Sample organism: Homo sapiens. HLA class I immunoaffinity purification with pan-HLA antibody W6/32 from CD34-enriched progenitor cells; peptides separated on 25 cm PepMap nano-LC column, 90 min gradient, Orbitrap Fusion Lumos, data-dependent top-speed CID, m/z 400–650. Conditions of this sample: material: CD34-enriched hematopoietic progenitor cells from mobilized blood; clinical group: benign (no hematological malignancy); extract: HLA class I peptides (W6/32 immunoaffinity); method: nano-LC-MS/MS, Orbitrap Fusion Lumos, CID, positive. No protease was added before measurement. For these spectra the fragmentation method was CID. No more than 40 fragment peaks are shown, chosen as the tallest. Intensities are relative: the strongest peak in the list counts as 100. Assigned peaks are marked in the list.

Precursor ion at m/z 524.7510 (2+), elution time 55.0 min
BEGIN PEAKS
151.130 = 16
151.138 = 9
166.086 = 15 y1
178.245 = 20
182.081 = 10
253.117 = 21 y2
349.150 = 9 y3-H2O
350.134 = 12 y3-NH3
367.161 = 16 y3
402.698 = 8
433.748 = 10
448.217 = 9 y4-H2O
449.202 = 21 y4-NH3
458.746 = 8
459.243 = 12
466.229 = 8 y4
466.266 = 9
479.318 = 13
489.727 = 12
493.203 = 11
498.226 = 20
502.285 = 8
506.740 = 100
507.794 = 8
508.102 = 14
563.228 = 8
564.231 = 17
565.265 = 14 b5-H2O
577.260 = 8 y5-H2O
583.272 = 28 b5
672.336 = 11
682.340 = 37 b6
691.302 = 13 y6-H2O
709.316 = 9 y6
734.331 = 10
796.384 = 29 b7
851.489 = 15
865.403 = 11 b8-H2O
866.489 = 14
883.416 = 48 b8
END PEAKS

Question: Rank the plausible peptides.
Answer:
1) EPLNEVNSF (confidence 0.99)

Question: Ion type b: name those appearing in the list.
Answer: b5, b6, b7 and b8.

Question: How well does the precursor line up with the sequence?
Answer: The calculated m/z is 524.7509, so the error is +0.1 ppm.